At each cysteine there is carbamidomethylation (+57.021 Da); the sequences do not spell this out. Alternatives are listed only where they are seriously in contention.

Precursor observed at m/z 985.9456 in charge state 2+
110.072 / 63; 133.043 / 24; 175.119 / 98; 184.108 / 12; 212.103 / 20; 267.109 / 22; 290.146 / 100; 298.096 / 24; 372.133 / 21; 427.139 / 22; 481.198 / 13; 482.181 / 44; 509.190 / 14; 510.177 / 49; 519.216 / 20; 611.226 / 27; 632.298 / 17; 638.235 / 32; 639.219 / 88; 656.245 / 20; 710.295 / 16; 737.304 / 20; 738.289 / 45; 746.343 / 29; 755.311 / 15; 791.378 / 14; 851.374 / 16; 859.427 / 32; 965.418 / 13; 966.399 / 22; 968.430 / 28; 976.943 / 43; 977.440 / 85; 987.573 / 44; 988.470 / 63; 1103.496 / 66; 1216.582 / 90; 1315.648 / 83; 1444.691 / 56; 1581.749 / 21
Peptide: QTCHEVLDELNLNDDR - near certain
Modified residues: only the fixed ones
Bonds covered: 12 of 15
Neutral mass: 1969.877 Da
Marked peaks:
290.15  y2+
175.12  y1+
1216.58  y10+
639.22  b5-NH3+
977.44  prec-NH3++
1315.65  y11+
1103.50  y9+
988.47  y8+
110.07  imm(H)
1444.69  y12+
510.18  b4-NH3+
738.29  b6-NH3+
976.94  prec-H2O++
859.43  y7+
638.24  b5-H2O+
746.34  y6+
298.10  internal-CH
133.04  imm(C(cam))
267.11  internal-HE
427.14  internal-CHE
966.40  b8-NH3+
372.13  b3-H2O+
1581.75  y13+
212.10  b2-H2O+
519.22  y4+
656.25  b5+
737.30  b6-H2O+
632.30  y5+
851.37  b7-NH3+
755.31  b6+
509.19  b4-H2O+
791.38  y13++
965.42  b8-H2O+

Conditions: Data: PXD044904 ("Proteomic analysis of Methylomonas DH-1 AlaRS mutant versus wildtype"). Taxon: Methylomonas sp. Recorded for this sample: strain: DH-1; material: cells; medium: nitrate mineral salts medium with 20% methane. Digestion was done with trypsin. Instrument: Q Exactive Plus; fragmentation: HCD.